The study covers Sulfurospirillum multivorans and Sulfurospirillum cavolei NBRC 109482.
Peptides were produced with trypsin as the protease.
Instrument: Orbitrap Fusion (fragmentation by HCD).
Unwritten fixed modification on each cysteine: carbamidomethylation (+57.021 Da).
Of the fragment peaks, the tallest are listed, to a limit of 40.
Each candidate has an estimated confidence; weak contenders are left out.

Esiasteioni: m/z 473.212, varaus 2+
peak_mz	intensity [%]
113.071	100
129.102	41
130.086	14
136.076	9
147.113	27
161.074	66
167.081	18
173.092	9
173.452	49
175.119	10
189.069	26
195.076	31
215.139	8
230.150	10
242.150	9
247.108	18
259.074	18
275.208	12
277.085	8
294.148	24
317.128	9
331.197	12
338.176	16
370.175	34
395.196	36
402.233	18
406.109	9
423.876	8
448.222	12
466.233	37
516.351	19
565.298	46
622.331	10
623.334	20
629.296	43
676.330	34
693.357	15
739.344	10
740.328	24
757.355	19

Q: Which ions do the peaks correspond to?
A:
ion	m/z
y1-H2O	129.102
y1-NH3	130.086
imm Y	136.076
y1	147.113
a2	161.074
internal AT	173.092
b2	189.069
y2-CH4SO	230.150
y2	294.148
b3	317.128
y3-CH4SO	331.197
y6-H2O^2	370.175
y3	395.196
y4-CH4SO	402.233
y4-H2O	448.222
y4	466.233
y5-CH4SO	565.298
y5	629.296
y6-CH4SO	693.357
y6-H2O	739.344
y6-NH3	740.328
y6	757.355

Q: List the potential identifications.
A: GMQYATM(ox)K 0.99